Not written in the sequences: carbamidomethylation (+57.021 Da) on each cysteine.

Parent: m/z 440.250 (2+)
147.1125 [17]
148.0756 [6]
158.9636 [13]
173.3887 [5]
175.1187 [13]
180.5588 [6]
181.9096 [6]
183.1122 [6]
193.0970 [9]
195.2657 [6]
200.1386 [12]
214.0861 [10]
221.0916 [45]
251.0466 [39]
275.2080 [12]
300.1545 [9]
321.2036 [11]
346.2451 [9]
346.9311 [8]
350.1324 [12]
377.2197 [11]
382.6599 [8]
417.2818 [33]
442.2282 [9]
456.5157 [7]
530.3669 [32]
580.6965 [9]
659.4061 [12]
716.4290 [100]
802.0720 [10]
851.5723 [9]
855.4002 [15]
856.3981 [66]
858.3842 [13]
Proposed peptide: YGEIAAKK, near certain
Share of listed intensity explained: 53% | Bond coverage: 7 of 7 | From protein: Hemerythrin-like domain-containing protein (B9G79_01835, A0A1Z3N4Q9) | Location: 127-134
Fragment annotation: y7 716.4290, b2 221.0916, y4 417.2818, y5 530.3669, y1 147.1125, internal-AK 200.1386, y6 659.4061, y2 275.2080, b3 350.1324, y6-H2O 2+ 321.2036, internal-GEI 300.1545, y3 346.2451, a2 193.0970

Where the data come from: Recorded for this sample: organism: Bdellovibrio bacteriovorus; material: cells; extract: whole cell extract; method: Q Exactive, HCD, 120 min gradient. The enzyme used for digestion was trypsin. Precursors were fragmented using HCD.